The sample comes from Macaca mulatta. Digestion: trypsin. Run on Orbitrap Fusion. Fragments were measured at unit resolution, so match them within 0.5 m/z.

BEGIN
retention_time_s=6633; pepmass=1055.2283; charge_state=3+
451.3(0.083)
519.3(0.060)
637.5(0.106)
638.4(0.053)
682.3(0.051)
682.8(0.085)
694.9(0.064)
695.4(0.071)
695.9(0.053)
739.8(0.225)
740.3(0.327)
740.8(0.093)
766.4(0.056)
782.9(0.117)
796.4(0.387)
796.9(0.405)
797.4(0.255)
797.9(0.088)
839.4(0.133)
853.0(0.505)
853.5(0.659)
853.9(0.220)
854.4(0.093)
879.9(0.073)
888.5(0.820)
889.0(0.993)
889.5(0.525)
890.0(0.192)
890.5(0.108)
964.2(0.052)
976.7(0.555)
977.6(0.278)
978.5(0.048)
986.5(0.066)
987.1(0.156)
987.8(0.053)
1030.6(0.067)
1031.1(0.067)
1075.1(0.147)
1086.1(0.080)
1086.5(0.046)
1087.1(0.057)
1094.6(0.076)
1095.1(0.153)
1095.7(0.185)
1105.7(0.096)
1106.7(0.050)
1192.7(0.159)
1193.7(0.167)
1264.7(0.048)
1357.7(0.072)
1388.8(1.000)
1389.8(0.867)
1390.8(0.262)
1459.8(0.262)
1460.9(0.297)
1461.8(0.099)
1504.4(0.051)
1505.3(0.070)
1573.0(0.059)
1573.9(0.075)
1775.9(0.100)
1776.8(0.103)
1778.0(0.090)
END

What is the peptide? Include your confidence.
[+304.2071]-VDFALSC[+57.0215]HEDLLAPVSEPIEWK[+304.2071], 99%

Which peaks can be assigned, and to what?
1388.8 y9
1389.8 y9 M+1
888.5 b13++
976.7 y5
853.0 b12++
796.4 b11++
740.3 b10++
977.6 y5 M+1
1459.8 y10
1192.7 y7
637.5 y2
1776.8 b13 M+1
1775.9 b13
1105.7 y6
451.3 y1
1094.6 b17++
1573.9 b11-H2O
986.5 b15++
694.9 y9++
519.3 b2
1573.0 y11
766.4 y3
682.3 b9++
1106.7 y6 M+1

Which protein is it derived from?
Glutamine-dependent NAD(+) synthetase (NADSYN1, A0A5F7ZW03), residues 311 to 332 (other genes whose proteins hold it: 1).